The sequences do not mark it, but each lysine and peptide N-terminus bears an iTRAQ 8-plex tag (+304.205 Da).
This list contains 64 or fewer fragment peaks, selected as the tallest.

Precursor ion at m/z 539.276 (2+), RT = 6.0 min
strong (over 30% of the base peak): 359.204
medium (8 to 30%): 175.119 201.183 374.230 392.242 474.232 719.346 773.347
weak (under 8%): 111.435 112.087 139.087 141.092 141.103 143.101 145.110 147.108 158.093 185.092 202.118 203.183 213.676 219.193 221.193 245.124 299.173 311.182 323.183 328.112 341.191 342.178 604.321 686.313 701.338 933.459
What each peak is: 175.119 = y1 | 359.204 = y3 | 474.232 = y4 | 686.313 = y6 | 392.242 = b1 | 604.321 = b3 | 719.346 = b4 | 158.093 = y1-17 | 245.124 = y2-17 | 341.191 = y3-18 | 342.178 = y3-17 | 701.338 = b4-18 | 185.092 = int(PS) | 328.112 = int(PDD) | 112.087 = Imm-R-17
Ranked matches: {"SPDDPSR": 0.98}
Calculated mass: 1076.5405 Da; Bonds covered: 4 of 6

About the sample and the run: Material from Acanthochromis polyacanthus was analysed. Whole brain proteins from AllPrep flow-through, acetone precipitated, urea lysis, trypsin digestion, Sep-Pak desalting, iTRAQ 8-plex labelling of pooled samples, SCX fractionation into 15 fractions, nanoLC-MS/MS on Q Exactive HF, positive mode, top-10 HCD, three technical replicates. Protease for the digest: trypsin. Data were collected on Q Exactive HF.